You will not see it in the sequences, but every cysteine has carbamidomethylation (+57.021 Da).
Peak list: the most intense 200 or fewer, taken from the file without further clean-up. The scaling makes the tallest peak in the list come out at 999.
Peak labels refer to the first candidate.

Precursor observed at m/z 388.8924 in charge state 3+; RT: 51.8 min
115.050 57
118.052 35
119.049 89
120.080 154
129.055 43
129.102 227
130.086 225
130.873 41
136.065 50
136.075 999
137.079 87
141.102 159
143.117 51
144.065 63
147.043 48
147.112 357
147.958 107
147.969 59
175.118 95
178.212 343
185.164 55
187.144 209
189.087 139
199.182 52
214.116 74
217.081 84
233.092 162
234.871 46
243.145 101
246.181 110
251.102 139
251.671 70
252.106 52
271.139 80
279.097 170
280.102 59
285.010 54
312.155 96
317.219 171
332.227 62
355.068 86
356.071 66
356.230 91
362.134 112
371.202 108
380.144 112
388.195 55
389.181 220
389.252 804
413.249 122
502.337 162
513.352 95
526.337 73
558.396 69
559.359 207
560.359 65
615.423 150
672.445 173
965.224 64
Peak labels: 147.11 y1 +K, 246.18 y2 +V, 317.22 y3 +A, 559.36 y4 +K(gg), 672.45 y5 +L, 279.10 b2 +YD, 380.14 b3 +T, 129.10 y1-H2O, 130.09 y1-NH3, 362.13 b3-H2O, 251.10 a2, 189.09 int DT-CO, 217.08 int DT, 356.23 int LK(gg), 413.25 int K(gg)AV, 526.34 int LK(gg)AV, 136.08 Imm-Y, 137.08 Imm-Y iso1, 252.11 a2 iso1, 280.10 b2 iso1, 560.36 y4 iso1
Putative peptide: YDTLLK(gg)AVK, 0.99
Modifications: a diglycine remnant of ubiquitin on K6 | Formula: C53H89N13O16 | Mass error: +0.3 ppm | Share of listed intensity explained: 47% | Bonds covered: 7 of 8 | Protein: Methionine aminopeptidase 2 (METAP2, P50579) | Protein positions: 273-281 | Species: Homo sapiens | Precursor neutral mass: 1163.655 Da | Residues whose order the peaks leave open: Y1-D2

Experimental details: The specimen is from Homo sapiens. The sample: strain: HEK293T; material: cells; genotype: mysterin RING finger mutant (H4014N) overexpression; extract: K-ε-GG ubiquitin remnant peptide enrichment. The digestion used trypsin. Peptides were fragmented with HCD and the spectra were recorded on Orbitrap Fusion Lumos.